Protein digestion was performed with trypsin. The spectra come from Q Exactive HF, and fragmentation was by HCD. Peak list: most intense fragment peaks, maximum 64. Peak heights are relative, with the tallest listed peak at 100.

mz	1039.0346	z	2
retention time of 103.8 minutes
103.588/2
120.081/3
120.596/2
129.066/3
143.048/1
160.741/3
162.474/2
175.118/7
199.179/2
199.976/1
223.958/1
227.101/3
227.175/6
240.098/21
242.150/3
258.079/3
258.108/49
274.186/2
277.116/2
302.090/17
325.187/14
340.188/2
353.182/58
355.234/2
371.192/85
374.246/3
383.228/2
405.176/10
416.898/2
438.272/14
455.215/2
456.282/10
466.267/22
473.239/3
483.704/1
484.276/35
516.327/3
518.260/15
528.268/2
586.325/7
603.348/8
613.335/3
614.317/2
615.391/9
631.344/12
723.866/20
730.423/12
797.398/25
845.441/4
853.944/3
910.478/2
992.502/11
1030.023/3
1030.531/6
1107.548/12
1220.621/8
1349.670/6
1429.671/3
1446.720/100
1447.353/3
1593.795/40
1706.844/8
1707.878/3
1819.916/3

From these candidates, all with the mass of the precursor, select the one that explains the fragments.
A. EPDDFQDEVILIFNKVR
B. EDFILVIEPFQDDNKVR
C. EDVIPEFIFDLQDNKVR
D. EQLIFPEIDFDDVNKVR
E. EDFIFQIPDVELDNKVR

Best fit: D

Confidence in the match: firm, 99%
Assigned peaks: 1446.72 [y12], 371.19 [b3], 353.18 [b3-18], 258.11 [b2], 1593.80 [y13], 484.28 [b4], 797.40 [y13(2+)], 466.27 [b4-18], 240.10 [b2-18], 723.87 [y12(2+)], 730.42 [y6], 631.34 [b5], 1107.55 [y9], 992.50 [y8], 456.28 [a4], 615.39 [y5], 1220.62 [y10], 1706.84 [y14], 603.35 [a5], 175.12 [y1], 227.18 [int LI], 1030.53 [precursor-17(2+)], 1349.67 [y11], 845.44 [y7], 613.34 [b5-18], 120.08 [imm(F)], 516.33 [y4], 1030.02 [precursor-18(2+)], 242.15 [int QL], 1429.67 [y12-17], 374.25 [int LIF], 853.94 [y14(2+)], 227.10 [int PE], 340.19 [int PEI], 910.48 [y15(2+)], 274.19 [y2], 614.32 [b5-17], 455.22 [int PEID], 355.23 [int QLI], 199.18 [int LI-28]